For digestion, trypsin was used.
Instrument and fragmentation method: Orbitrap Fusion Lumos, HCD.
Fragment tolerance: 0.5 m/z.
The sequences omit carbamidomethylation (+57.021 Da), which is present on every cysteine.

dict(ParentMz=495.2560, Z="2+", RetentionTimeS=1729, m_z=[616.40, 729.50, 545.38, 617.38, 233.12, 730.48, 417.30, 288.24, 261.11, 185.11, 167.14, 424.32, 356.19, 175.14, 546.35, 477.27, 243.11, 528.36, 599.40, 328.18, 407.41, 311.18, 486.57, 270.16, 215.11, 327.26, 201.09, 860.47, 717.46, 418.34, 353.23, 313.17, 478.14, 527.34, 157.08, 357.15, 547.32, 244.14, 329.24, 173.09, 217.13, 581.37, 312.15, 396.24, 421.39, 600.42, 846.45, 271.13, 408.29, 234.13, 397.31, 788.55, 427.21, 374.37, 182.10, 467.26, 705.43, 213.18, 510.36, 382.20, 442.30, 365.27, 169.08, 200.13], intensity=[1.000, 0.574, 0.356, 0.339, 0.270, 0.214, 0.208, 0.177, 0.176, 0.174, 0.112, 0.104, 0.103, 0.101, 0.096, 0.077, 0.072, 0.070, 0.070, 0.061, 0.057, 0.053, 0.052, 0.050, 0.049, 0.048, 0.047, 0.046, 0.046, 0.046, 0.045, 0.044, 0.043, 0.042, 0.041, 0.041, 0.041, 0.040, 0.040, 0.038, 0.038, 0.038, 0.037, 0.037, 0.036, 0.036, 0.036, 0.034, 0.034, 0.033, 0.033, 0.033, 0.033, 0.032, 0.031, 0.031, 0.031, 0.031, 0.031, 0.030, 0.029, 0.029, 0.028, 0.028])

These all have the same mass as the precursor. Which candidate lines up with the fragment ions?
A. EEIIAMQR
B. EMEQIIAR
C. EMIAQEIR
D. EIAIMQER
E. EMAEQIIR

C
Matched b and y ions stand at 2 for A, 6 for B, 10 for C, 5 for D and 7 for E.

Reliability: very strong, 99%
Assignments:
175.14: y1
233.12: a2
243.11: b2-H2O
261.11: b2
288.24: y2
356.19: b3-H2O
374.37: b3
417.30: y3
418.34: y3 M+1
427.21: b4-H2O
527.34: y4-H2O
528.36: y4-NH3
545.38: y4
546.35: y4 M+1
599.40: y5-NH3
600.42: y5-NH3 M+1
616.40: y5
617.38: y5 M+1
729.50: y6
730.48: y6 M+1
860.47: y7